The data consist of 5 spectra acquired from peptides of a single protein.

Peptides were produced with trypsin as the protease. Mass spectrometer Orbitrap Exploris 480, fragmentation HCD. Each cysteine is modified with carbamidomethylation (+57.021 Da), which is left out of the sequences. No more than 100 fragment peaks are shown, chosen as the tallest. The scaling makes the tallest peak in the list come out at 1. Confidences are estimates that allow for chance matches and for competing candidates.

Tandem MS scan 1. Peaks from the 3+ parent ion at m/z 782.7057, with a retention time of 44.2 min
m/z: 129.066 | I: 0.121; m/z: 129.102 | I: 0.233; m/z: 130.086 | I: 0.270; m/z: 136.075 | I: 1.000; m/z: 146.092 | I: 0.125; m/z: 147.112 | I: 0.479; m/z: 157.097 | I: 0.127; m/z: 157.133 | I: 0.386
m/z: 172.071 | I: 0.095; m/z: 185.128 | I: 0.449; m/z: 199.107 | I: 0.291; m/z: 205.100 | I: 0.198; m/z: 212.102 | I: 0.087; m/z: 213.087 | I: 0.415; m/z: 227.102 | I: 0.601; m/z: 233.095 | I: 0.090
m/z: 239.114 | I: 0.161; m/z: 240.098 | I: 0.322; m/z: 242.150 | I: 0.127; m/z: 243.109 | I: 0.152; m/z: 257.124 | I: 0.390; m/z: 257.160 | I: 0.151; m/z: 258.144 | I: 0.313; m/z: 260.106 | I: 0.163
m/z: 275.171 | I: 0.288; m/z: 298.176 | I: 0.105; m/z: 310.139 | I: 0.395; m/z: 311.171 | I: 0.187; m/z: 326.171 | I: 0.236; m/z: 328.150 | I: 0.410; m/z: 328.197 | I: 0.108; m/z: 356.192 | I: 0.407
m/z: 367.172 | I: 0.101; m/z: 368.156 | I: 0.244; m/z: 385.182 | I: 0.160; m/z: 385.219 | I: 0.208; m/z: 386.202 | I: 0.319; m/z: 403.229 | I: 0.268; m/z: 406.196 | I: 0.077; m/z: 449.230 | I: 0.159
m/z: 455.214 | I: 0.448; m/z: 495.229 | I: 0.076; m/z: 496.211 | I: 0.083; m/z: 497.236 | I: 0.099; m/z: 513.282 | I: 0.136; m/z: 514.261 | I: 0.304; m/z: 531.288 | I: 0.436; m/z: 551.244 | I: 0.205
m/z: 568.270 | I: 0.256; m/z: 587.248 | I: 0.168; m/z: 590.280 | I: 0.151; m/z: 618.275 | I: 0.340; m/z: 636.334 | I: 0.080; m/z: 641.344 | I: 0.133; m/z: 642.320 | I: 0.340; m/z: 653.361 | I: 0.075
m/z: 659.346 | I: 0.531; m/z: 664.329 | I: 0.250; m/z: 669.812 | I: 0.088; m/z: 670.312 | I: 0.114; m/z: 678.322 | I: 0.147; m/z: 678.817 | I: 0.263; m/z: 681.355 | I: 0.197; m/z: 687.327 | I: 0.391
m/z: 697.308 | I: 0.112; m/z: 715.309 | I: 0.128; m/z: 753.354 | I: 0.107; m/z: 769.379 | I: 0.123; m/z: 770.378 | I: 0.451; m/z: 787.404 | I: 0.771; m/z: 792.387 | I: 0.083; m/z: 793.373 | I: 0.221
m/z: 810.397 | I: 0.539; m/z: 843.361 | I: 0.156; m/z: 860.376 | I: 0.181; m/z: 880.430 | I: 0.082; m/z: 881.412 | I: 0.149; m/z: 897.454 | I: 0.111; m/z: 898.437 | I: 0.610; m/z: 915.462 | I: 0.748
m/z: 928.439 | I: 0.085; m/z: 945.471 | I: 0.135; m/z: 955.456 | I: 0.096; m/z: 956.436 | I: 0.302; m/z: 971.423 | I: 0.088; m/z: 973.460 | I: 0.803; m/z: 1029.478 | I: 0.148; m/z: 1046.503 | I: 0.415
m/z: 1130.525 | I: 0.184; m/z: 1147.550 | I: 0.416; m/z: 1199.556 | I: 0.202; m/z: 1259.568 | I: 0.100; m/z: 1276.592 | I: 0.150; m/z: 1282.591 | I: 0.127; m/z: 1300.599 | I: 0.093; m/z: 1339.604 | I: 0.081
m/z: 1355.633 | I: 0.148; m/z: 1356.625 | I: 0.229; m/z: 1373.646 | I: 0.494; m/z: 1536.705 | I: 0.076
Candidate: LAGNPDIEYPETMQQQQQQK
Estimated probability: 99%
Fragment matches:
| m/z | ion |
|---|---|
| 129.07 | internal AG |
| 129.10 | y(1)-H2O |
| 130.09 | y(1)-NH3 |
| 136.08 | imm Y |
| 147.11 | y(1) |
| 157.13 | a(2) |
| 172.07 | internal GN |
| 185.13 | b(2) |
| 199.11 | internal PE-CO |
| 205.10 | internal TM-CO |
| 212.10 | internal NP |
| 213.09 | internal PD |
| 227.10 | internal PE |
| 233.10 | internal TM |
| 242.15 | b(3) |
| 243.11 | internal AGN |
| 257.12 | internal QQ |
| 257.16 | y(2)-H2O |
| 258.14 | y(2)-NH3 |
| 260.11 | internal MQ |
| 275.17 | y(2) |
| 310.14 | internal PET-H2O |
| 326.17 | internal PDI |
| 328.15 | internal PET |
| 328.20 | a(4) |
| 356.19 | b(4) |
| 385.18 | internal QQQ |
| 385.22 | y(3)-H2O |
| 386.20 | y(3)-NH3 |
| 403.23 | y(3) |
| 406.20 | internal IEY |
| 455.21 | internal PDIE |
| 514.26 | y(4)-NH3 |
| 531.29 | y(4) |
| 551.24 | b(6)-NH3 |
| 568.27 | b(6) |
| 587.25 | internal PETMQ |
| 618.28 | internal PDIEY |
| 642.32 | y(5)-NH3 |
| 653.36 | a(7) |
| 659.35 | y(5) |
| 664.33 | b(7)-NH3 |
| 678.32 | y(11)-H2O(2+) |
| 678.82 | y(11)-NH3(2+) |
| 681.36 | b(7) |
| 687.33 | y(11)(2+) |
| 715.31 | internal PETMQQ |
| 770.38 | y(6)-NH3 |
| 787.40 | y(6) |
| 792.39 | b(8)-H2O |
| 793.37 | b(8)-NH3 |
| 810.40 | b(8) |
| 881.41 | y(14)-NH3(2+) |
| 898.44 | y(7)-NH3 |
| 915.46 | y(7) |
| 945.47 | a(9) |
| 955.46 | b(9)-H2O |
| 956.44 | b(9)-NH3 |
| 973.46 | b(9) |
| 1029.48 | y(8)-NH3 |
| 1046.50 | y(8) |
| 1130.53 | y(9)-NH3 |
| 1147.55 | y(9) |
| 1199.56 | b(11) |
| 1259.57 | y(10)-NH3 |
| 1276.59 | y(10) |
| 1282.59 | b(12)-H2O |
| 1300.60 | b(12) |
| 1355.63 | y(11)-H2O |
| 1356.63 | y(11)-NH3 |
| 1373.65 | y(11) |
| 1536.71 | y(12) |

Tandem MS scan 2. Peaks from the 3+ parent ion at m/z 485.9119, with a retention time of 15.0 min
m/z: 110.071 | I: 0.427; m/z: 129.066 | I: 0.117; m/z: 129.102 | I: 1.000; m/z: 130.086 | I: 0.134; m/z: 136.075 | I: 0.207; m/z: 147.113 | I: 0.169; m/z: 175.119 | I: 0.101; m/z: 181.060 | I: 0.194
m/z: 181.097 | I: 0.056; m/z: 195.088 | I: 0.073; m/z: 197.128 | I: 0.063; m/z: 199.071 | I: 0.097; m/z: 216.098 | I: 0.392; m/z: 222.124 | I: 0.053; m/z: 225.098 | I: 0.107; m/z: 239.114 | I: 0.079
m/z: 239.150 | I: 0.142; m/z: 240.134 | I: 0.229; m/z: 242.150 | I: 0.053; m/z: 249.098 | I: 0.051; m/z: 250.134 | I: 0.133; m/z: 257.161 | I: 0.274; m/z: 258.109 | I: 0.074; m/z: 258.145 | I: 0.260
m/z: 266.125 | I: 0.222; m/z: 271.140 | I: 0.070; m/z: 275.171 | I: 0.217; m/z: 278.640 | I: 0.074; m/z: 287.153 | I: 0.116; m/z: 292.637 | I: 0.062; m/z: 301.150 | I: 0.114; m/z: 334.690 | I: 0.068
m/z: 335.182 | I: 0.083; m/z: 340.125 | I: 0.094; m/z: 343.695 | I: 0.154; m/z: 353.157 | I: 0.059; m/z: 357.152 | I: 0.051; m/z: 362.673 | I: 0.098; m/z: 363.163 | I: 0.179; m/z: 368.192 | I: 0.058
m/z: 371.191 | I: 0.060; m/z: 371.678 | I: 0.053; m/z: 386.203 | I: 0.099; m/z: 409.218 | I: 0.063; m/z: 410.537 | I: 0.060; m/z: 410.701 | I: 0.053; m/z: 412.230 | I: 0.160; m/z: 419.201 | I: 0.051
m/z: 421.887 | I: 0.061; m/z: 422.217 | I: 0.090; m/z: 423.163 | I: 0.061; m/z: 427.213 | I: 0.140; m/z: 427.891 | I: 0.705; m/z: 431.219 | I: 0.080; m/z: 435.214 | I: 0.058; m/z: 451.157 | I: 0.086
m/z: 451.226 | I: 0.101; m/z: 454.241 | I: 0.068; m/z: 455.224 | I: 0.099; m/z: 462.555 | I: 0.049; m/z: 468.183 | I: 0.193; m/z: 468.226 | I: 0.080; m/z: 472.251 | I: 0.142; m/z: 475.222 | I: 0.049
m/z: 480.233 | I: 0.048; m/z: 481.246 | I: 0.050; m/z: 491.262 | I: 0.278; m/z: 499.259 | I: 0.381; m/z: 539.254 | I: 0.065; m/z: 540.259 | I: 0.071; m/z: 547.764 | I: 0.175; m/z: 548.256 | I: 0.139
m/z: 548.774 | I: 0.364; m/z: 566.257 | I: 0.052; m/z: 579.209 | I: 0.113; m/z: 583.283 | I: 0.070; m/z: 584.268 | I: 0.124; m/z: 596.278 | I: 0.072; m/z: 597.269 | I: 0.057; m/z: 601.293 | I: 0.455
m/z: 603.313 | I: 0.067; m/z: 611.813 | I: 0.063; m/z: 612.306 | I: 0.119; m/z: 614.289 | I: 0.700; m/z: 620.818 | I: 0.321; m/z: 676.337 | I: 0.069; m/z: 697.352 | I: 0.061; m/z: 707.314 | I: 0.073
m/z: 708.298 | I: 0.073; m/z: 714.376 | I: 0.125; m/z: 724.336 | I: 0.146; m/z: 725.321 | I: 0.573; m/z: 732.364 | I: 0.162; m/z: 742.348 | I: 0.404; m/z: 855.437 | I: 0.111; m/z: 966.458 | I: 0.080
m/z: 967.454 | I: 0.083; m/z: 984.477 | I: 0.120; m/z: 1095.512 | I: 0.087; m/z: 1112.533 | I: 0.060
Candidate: SQKQQ[Deamidated]LQDSHQK
Estimated probability: 99%
Fragment matches:
| m/z | ion |
|---|---|
| 110.07 | imm H |
| 129.10 | y(1)-H2O |
| 130.09 | y(1)-NH3 |
| 147.11 | y(1) |
| 199.07 | b(2)-NH3 |
| 216.10 | b(2) |
| 225.10 | internal SH |
| 242.15 | internal LQ |
| 250.13 | y(4)(2+) |
| 257.16 | y(2)-H2O |
| 258.11 | internal QQ[Deamidated] |
| 258.15 | y(2)-NH3 |
| 266.13 | internal HQ |
| 275.17 | y(2) |
| 292.64 | b(5)-NH3(2+) |
| 301.15 | b(5)(2+) |
| 340.13 | internal DSH |
| 353.16 | internal SHQ |
| 362.67 | y(6)-H2O(2+) |
| 363.16 | y(6)-NH3(2+) |
| 371.19 | internal QQ[Deamidated]L |
| 371.68 | y(6)(2+) |
| 386.20 | internal KQQ[Deamidated] |
| 412.23 | y(3) |
| 454.24 | b(4)-H2O |
| 455.22 | b(4)-NH3 |
| 468.18 | internal QDSH |
| 472.25 | b(4) |
| 480.23 | precursor-NH3(3+) |
| 499.26 | y(4) |
| 547.76 | y(9)-H2O(2+) |
| 548.26 | y(9)-NH3(2+) |
| 583.28 | b(5)-H2O |
| 584.27 | b(5)-NH3 |
| 596.28 | y(5)-H2O |
| 601.29 | b(5) |
| 611.81 | y(10)-H2O(2+) |
| 612.31 | y(10)-NH3(2+) |
| 614.29 | y(5) |
| 620.82 | y(10)(2+) |
| 676.34 | y(11)-NH3(2+) |
| 697.35 | b(6)-NH3 |
| 714.38 | b(6) |
| 724.34 | y(6)-H2O |
| 725.32 | y(6)-NH3 |
| 742.35 | y(6) |
| 855.44 | y(7) |
| 966.46 | y(8)-H2O |
| 967.45 | y(8)-NH3 |
| 984.48 | y(8) |
| 1095.51 | y(9)-NH3 |
| 1112.53 | y(9) |

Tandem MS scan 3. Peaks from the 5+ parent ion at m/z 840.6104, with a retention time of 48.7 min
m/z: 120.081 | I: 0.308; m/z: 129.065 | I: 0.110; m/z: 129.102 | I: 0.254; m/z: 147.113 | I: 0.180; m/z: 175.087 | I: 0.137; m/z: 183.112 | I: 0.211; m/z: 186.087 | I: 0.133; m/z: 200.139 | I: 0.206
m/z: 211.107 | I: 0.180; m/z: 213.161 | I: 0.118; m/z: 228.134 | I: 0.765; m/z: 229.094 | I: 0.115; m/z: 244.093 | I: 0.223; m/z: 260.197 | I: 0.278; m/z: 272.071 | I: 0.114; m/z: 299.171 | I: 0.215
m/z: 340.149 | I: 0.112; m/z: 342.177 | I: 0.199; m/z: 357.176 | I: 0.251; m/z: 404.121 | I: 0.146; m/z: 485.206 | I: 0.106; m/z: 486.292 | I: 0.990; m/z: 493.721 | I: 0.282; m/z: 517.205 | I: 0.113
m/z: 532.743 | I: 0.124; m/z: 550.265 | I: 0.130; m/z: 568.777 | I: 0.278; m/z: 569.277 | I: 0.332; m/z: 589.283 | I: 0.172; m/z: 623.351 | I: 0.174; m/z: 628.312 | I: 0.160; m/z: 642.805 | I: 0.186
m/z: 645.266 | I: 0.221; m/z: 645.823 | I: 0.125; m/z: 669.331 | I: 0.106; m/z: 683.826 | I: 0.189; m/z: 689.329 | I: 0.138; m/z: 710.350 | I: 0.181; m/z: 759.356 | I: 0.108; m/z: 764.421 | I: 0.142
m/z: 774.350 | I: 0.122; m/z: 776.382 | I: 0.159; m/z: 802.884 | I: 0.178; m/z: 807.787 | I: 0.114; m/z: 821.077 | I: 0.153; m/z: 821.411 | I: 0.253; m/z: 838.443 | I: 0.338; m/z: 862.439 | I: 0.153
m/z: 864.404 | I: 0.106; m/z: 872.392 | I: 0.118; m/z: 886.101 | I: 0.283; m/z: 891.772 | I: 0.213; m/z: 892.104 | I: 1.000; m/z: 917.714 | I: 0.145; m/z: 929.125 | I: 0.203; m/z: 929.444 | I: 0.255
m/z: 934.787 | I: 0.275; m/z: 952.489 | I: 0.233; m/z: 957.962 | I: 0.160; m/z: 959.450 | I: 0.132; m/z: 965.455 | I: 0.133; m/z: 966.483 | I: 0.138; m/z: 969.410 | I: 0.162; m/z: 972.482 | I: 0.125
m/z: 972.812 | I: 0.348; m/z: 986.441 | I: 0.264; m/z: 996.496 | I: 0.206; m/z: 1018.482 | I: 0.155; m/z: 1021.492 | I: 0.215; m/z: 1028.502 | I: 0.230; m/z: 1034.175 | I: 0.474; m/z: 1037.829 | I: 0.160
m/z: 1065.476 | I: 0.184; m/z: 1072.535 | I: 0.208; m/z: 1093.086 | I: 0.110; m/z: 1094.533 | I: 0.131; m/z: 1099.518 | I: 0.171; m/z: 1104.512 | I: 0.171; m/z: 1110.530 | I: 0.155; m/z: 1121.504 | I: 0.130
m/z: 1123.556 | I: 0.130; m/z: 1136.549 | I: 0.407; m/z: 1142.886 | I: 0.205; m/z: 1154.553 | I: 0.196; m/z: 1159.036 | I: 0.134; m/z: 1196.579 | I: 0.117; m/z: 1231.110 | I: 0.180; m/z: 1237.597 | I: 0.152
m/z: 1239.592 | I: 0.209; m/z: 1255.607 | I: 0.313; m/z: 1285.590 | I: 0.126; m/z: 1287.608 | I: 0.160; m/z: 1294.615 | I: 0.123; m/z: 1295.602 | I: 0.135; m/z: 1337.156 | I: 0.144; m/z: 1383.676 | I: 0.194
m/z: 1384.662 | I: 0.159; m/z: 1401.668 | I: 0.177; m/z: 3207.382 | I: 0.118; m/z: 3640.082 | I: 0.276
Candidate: LNECQLNNLNALEPDHRVESEGGLIQTW[Oxidation]NSQHPELK
Estimated probability: 90%
Fragment matches:
| m/z | ion |
|---|---|
| 129.10 | y(1)-H2O |
| 147.11 | y(1) |
| 186.09 | internal NA |
| 200.14 | a(2) |
| 211.11 | b(2)-NH3 |
| 228.13 | b(2) |
| 229.09 | internal NN |
| 244.09 | internal NE |
| 260.20 | y(2) |
| 299.17 | internal LNA |
| 340.15 | b(3)-NH3 |
| 342.18 | internal LNN |
| 357.18 | b(3) |
| 404.12 | internal NEC |
| 486.29 | y(4) |
| 517.21 | b(4) |
| 568.78 | y(9)-H2O(2+) |
| 569.28 | y(9)-H2O(2+) M+1 |
| 623.35 | y(5) |
| 628.31 | y(10)(2+) |
| 645.27 | b(5) |
| 683.83 | y(11)-NH3(2+) |
| 821.08 | y(21)(3+) |
| 821.41 | y(7)-NH3 |
| 838.44 | y(7) |
| 862.44 | y(15)(2+) |
| 872.39 | b(7) |
| 891.77 | y(23)(3+) |
| 934.79 | y(24)(3+) |
| 952.49 | y(8) |
| 969.41 | b(8)-NH3 |
| 972.48 | y(25)(3+) |
| 972.81 | y(25)(3+) M+1 |
| 986.44 | b(8) |
| 1034.18 | y(27)(3+) |
| 1099.52 | b(9) |
| 1136.55 | y(9)-H2O |
| 1154.55 | y(9) |
| 1231.11 | y(21)(2+) |
| 1237.60 | y(10)-H2O |
| 1255.61 | y(10) |
| 1295.60 | b(23)(2+) |
| 1337.16 | y(23)(2+) |
| 1383.68 | y(11) |
| 1401.67 | y(24)(2+) |

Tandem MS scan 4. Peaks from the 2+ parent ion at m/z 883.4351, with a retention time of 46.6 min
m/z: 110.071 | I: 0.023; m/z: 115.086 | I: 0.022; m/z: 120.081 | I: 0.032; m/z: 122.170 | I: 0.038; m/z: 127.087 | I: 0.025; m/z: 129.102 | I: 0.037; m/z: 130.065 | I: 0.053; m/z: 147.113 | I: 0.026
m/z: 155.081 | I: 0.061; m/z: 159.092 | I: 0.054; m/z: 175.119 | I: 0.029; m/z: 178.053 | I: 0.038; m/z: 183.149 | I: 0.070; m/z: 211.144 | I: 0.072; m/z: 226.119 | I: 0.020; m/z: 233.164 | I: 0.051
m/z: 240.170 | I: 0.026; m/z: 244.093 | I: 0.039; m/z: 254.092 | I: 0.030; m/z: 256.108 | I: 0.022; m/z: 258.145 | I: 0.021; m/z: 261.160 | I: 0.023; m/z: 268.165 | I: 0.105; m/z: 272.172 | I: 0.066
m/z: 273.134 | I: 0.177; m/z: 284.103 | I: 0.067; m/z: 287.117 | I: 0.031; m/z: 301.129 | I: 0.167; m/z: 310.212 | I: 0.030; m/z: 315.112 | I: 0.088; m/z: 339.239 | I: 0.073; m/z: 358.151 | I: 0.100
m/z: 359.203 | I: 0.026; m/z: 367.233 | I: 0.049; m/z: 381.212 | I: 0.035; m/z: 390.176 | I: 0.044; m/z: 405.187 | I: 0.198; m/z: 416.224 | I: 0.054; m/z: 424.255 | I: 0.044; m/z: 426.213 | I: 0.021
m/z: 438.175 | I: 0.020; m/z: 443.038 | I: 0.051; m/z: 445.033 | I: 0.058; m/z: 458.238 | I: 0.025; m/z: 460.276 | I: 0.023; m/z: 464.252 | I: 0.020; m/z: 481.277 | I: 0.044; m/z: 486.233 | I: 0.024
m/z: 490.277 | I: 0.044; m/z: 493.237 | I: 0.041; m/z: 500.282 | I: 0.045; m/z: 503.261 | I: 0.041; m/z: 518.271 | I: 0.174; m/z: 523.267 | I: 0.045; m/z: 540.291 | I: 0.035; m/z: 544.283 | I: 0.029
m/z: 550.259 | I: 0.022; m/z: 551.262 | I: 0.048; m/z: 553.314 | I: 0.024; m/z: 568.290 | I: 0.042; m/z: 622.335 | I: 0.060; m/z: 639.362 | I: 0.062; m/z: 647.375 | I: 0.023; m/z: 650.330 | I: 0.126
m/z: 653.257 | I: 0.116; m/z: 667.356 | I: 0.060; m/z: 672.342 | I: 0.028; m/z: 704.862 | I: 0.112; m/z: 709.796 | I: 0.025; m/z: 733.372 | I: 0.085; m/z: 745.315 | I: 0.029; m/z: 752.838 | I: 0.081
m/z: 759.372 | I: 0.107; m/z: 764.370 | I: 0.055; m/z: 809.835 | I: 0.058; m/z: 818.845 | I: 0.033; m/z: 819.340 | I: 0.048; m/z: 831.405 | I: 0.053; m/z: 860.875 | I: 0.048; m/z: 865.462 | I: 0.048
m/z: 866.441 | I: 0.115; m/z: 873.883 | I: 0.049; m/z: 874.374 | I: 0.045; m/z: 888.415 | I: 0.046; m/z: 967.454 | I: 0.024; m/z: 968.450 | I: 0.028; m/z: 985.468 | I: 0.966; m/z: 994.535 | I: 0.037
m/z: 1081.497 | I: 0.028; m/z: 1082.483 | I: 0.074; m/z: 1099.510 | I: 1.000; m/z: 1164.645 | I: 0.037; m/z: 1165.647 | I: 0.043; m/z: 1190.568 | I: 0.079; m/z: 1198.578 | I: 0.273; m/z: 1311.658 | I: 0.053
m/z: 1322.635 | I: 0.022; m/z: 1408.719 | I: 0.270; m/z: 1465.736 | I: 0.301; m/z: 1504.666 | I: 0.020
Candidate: NWGPLVNPESQQGSPR
Estimated probability: 99%
Fragment matches:
| m/z | ion |
|---|---|
| 127.09 | internal GP-CO |
| 155.08 | internal GP |
| 159.09 | imm W |
| 175.12 | y(1) |
| 183.15 | internal PL-CO |
| 211.14 | internal PL |
| 268.17 | internal GPL |
| 272.17 | y(2) |
| 273.13 | a(2) |
| 284.10 | b(2)-NH3 |
| 301.13 | b(2) |
| 310.21 | internal PLV |
| 358.15 | b(3) |
| 359.20 | y(3) |
| 367.23 | internal GPLV |
| 416.22 | y(4) |
| 424.26 | internal PLVN |
| 438.18 | b(4)-NH3 |
| 493.24 | y(9)(2+) |
| 540.29 | a(5) |
| 544.28 | y(5) |
| 550.26 | y(10)(2+) |
| 551.26 | b(5)-NH3 |
| 568.29 | b(5) |
| 639.36 | a(6) |
| 650.33 | b(6)-NH3 |
| 667.36 | b(6) |
| 672.34 | y(6) |
| 704.86 | y(13)(2+) |
| 733.37 | y(14)(2+) |
| 759.37 | y(7) |
| 764.37 | b(7)-NH3 |
| 888.42 | y(8) |
| 967.45 | y(9)-H2O |
| 968.45 | y(9)-NH3 |
| 985.47 | y(9) |
| 1081.50 | y(10)-H2O |
| 1082.48 | y(10)-NH3 |
| 1099.51 | y(10) |
| 1198.58 | y(11) |
| 1311.66 | y(12) |
| 1408.72 | y(13) |
| 1465.74 | y(14) |

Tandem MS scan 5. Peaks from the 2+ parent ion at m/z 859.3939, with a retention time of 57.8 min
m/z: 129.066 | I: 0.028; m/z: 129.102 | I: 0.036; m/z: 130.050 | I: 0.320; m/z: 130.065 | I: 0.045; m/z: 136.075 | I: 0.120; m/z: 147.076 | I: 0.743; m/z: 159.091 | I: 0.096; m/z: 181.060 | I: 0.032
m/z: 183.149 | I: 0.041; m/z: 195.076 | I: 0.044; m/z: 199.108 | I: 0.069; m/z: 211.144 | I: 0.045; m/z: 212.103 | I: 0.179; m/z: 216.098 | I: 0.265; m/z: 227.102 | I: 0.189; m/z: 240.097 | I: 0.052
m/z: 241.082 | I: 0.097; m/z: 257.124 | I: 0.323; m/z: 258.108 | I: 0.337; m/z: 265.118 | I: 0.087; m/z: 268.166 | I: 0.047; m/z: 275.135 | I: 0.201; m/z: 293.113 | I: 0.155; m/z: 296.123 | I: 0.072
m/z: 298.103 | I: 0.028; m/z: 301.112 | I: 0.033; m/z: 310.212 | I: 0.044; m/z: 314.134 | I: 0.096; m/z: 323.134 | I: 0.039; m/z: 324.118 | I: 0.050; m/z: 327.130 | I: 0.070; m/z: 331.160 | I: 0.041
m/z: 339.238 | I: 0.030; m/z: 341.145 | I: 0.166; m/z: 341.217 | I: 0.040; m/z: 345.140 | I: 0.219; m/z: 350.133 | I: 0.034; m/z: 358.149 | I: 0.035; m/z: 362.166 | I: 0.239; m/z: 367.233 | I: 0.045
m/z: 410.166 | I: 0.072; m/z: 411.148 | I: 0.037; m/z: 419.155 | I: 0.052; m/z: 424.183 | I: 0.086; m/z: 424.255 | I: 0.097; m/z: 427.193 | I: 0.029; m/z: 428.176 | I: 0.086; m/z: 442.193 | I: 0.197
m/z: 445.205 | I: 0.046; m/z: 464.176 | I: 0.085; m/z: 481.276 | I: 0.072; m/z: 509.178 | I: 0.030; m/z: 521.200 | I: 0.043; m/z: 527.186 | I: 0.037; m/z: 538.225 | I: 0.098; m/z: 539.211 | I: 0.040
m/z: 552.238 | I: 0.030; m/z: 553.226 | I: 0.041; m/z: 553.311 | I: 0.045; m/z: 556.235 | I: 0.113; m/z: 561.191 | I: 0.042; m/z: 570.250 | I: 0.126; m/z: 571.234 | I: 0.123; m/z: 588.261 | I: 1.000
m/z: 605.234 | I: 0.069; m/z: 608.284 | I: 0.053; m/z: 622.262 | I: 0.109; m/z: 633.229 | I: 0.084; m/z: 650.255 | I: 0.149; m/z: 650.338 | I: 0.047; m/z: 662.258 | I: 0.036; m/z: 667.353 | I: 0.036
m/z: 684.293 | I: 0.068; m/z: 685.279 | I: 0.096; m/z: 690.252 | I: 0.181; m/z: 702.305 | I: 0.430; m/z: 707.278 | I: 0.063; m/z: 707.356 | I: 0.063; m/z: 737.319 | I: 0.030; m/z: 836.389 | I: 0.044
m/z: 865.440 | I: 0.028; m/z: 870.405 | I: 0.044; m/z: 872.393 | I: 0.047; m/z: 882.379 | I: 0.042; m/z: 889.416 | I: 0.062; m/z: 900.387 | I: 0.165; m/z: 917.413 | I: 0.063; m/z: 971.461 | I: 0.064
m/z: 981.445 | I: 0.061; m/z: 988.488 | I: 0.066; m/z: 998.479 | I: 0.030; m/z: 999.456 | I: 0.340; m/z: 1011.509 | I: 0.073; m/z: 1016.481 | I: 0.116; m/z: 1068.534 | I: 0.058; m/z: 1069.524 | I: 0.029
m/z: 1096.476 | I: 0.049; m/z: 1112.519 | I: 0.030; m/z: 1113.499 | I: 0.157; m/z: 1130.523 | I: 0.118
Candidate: YEGNWGPLVNPESQQ
Estimated probability: 99%
Fragment matches:
| m/z | ion |
|---|---|
| 129.07 | y(1)-H2O |
| 130.05 | y(1)-NH3 |
| 136.08 | imm Y |
| 147.08 | y(1) |
| 159.09 | imm W |
| 183.15 | internal PL-CO |
| 199.11 | internal PE-CO |
| 211.14 | internal PL |
| 212.10 | internal NP |
| 216.10 | internal SQ |
| 227.10 | internal PE |
| 257.12 | y(2)-H2O |
| 258.11 | y(2)-NH3 |
| 265.12 | a(2) |
| 268.17 | internal GPL |
| 275.14 | y(2) |
| 293.11 | b(2) |
| 296.12 | internal PES-H2O |
| 301.11 | internal EGN |
| 310.21 | internal PLV |
| 314.13 | internal PES |
| 323.13 | internal NPE-H2O |
| 341.15 | internal NPE |
| 345.14 | y(3)-NH3 |
| 350.13 | b(3) |
| 358.15 | internal GNW |
| 362.17 | y(3) |
| 367.23 | internal GPLV |
| 424.26 | internal PLVN |
| 428.18 | internal NPES |
| 442.19 | internal PESQ |
| 464.18 | b(4) |
| 570.25 | y(5)-H2O |
| 571.23 | y(5)-NH3 |
| 588.26 | y(5) |
| 622.26 | a(5) |
| 633.23 | b(5)-NH3 |
| 650.26 | b(5) |
| 684.29 | y(6)-H2O |
| 685.28 | y(6)-NH3 |
| 690.25 | b(6)-NH3 |
| 702.31 | y(6) |
| 707.28 | b(6) |
| 889.42 | a(8) |
| 900.39 | b(8)-NH3 |
| 917.41 | b(8) |
| 988.49 | a(9) |
| 998.48 | b(9)-H2O |
| 999.46 | b(9)-NH3 |
| 1011.51 | y(9) |
| 1016.48 | b(9) |
| 1068.53 | y(10) |
| 1112.52 | b(10)-H2O |
| 1113.50 | b(10)-NH3 |
| 1130.52 | b(10) |

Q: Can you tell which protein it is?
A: Glycinin G4 (GY4, P02858, Glycine max).

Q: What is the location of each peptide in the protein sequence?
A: LNECQLNNLNALEPDHRVESEGGLIQTWNSQHPELK (29-64), SQKQQLQDSHQK (126-137), LAGNPDIEYPETMQQQQQQK (189-208), YEGNWGPLVNPESQQ (541-555), NWGPLVNPESQQGSPR (544-559).

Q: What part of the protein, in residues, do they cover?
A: Coverage = 87/563 residues = 15%.